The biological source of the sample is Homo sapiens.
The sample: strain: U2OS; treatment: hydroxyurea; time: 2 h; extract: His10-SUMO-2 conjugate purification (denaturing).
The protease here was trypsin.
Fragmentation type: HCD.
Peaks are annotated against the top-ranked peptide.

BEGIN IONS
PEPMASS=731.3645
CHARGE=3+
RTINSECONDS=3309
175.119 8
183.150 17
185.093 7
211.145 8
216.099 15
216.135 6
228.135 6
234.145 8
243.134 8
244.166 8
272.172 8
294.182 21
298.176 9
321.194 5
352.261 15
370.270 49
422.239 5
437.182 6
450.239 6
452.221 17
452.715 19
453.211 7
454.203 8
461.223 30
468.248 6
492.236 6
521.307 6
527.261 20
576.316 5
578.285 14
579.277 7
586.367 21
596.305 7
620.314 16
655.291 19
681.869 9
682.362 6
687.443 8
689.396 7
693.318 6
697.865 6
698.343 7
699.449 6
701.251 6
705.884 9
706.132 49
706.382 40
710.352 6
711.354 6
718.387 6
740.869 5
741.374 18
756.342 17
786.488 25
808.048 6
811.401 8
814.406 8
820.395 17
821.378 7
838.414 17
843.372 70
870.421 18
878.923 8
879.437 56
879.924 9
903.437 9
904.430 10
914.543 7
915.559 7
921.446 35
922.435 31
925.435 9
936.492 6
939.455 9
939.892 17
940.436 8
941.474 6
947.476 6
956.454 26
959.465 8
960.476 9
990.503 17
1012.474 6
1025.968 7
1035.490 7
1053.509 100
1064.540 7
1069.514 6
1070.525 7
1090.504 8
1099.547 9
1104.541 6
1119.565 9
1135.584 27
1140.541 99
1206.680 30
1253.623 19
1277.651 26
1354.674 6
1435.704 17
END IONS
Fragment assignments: [(234.15, "y2+ +SK"), (492.24, "y4+ +EE"), (655.29, "y5+ +Y"), (756.34, "y6+ +T"), (843.37, "y7+ +S"), (956.45, "y8+ +L"), (1053.51, "y9+ +P"), (527.26, "y9++"), (1140.54, "y10+ +S"), (1253.62, "y11+ +I"), (1354.67, "y12+ +T"), (468.25, "b4+"), (596.31, "b5+ +Q"), (710.35, "b6+ +N"), (838.41, "b7+ +Q"), (939.46, "b8+ +T"), (216.14, "y2-H2O+"), (1035.49, "y9-H2O+"), (321.19, "b3-H2O+"), (450.24, "b4-H2O+"), (578.29, "b5-H2O+"), (579.28, "b5-NH3+"), (693.32, "b6-NH3+"), (820.40, "b7-H2O+"), (821.38, "b7-NH3+"), (921.45, "b8-H2O+"), (922.44, "b8-NH3+"), (298.18, "internal ISP")]
Proposed sequence: QPLEQNQTISPLSTYEESK, 0.99
Modified residues: none; Elemental formula: C94H150N24O36; Theoretical neutral mass: 2191.0645 Da; Share of listed intensity explained: 39%; Neutral mass: 2191.072 Da